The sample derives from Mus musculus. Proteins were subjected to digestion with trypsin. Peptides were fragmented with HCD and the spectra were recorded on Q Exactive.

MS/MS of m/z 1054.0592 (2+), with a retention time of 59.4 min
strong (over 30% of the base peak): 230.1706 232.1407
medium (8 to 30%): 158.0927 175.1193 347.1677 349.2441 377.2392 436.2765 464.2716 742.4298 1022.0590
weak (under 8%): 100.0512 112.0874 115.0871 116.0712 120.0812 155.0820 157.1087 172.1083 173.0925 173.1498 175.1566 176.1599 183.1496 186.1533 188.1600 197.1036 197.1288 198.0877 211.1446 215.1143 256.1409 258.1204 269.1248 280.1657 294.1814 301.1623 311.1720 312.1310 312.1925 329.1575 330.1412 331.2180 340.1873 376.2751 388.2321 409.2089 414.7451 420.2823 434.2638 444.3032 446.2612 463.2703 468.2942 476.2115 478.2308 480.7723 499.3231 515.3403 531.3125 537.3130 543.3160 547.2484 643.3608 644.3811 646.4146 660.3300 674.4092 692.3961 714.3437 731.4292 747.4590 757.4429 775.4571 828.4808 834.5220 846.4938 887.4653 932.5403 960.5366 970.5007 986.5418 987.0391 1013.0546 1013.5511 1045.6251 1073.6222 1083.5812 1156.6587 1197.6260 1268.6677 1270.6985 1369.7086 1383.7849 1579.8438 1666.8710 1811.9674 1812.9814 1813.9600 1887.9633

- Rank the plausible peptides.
  * [TMT6plex]-FSPLTANLM[Oxidation]NLLAEN[Deamidated]GR - 0.99

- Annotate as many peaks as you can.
  - 232.1407: y2
- 230.1706: tag ion
- 377.2392: b1
- 464.2716: b2
- 349.2441: a1
- 347.1677: y3
- 436.2765: a2
- 1022.0590: prec-CH4SO++
- 175.1193: y1
- 158.0927: y1-NH3
- 674.4092: b4
- 960.5366: b7
- 215.1143: y2-NH3
- 775.4571: b5
- 846.4938: b6
- 646.4146: a4
- 330.1412: y3-NH3
- 173.0925: internal TA
- 547.2484: y5
- 329.1575: y3-H2O
- 1579.8438: y15-CH4SO
- 183.1496: internal PL-CO
- 112.0874: R-NH3 immonium
- 446.2612: b2-H2O
- 1073.6222: b8
- 211.1446: internal PL
- 476.2115: y4
- 660.3300: y6
- 1270.6985: b10-CH4SO
- 1268.6677: y12-CH4SO
- 887.4653: y8
- 747.4590: a5
- 157.1087: y1-H2O
- 1383.7849: b11-CH4SO
- 1369.7086: y13-CH4SO
- 970.5007: y9-CH4SO
- 828.4808: b6-H2O
- 1812.9814: b15-CH4SO iso1
- 757.4429: b5-H2O
- 155.0820: internal TA-H2O
- 1197.6260: y11-CH4SO
- 1666.8710: y16-CH4SO
- 543.3160: b3-H2O
- 932.5403: a7
- 1045.6251: a8
- 1811.9674: b15-CH4SO
- 120.0812: F immonium
- 312.1925: internal PLT
- 294.1814: internal PLT-H2O
- 1156.6587: b9-CH4SO
- 1083.5812: y10-CH4SO

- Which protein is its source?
  ATP synthase peripheral stalk subunit OSCP, mitochondrial (Atp5po, Q9DB20), residues 101 to 117.

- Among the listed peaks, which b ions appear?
  b1, b2, b4, b5, b6, b7 and b8.

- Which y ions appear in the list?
  y1, y2, y3, y4, y5, y6 and y8.